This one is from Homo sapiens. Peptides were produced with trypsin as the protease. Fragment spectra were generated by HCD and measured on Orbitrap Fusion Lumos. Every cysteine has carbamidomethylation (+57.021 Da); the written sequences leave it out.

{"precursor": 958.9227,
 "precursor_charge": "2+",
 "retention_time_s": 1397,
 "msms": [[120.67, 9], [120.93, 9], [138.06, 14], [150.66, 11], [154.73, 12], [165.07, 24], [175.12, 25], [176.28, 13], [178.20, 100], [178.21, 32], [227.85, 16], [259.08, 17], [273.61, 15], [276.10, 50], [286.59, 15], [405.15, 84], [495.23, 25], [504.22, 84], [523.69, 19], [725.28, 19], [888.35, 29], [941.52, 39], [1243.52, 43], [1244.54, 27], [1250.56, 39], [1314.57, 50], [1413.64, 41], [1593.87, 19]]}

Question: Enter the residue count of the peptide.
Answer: It has 17 residues.

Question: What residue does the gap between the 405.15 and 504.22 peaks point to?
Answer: It works out to 99.07, which fits valine (V) (residue mass 99.07).

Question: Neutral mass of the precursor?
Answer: The neutral mass is 1915.831 Da, from (m/z − 1.00728) × 2.

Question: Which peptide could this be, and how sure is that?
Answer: M(ox)QEVVANLQYDDGSGM(ox)K
How sure: 0.99

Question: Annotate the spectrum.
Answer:
495.23	y5
725.28	y7
888.35	y8
1243.52	y11
1314.57	y12
1413.64	y13
276.10	b2
405.15	b3
504.22	b4
1250.56	y12-CH4SO
259.08	b2-NH3

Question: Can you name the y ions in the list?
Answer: y5, y7, y8, y11, y12 and y13.

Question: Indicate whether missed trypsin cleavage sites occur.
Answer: There are none.